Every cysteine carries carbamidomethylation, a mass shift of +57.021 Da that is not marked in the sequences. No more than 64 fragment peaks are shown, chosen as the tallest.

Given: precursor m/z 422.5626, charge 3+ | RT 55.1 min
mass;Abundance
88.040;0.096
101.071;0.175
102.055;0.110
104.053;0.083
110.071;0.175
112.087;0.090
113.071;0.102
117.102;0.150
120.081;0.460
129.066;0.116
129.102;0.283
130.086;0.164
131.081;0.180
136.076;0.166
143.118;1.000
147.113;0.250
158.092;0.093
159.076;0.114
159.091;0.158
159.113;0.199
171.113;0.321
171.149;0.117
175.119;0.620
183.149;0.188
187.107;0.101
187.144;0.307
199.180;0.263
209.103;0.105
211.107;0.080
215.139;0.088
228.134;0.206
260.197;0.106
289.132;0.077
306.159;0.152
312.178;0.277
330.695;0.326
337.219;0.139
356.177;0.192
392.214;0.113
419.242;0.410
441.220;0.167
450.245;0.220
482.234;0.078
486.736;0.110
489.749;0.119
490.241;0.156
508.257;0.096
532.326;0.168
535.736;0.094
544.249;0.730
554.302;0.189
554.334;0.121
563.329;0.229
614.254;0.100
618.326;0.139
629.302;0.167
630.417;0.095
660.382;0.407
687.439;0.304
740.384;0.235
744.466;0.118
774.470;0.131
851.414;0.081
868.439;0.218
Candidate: AVVQQWLEHR
Match confidence: 99%
Elemental formula: C57H88N18O15; Calculated monoisotopic mass: 1264.6677 Da; Error: -1.3 ppm; Bonds covered: 7 of 9; Protein: Eukaryotic translation elongation factor 1 epsilon-1 (EEF1E1, E6ZID9); Species: Dicentrarchus labrax; Measured neutral mass: 1264.666 Da; Residues the ladder does not order: A1-V2, V3-Q4
Peak identities:
mz,ion
143.118,a2
175.119,y1
171.113,b2
312.178,y2
740.384,y5
868.439,y6
554.302,y4
101.071,Q immonium
110.071,H immonium
441.220,y3
159.091,W immonium
490.241,y7-NH3++
489.749,y7-H2O++
102.055,E immonium
158.092,y1-NH3
112.087,R-NH3 immonium
851.414,y6-NH3

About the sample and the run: The material is from Dicentrarchus labrax. The sample: material: liver; time: 85 days of feeding. Peptides were produced with trypsin as the protease. The experiment used Q Exactive as its mass spectrometer.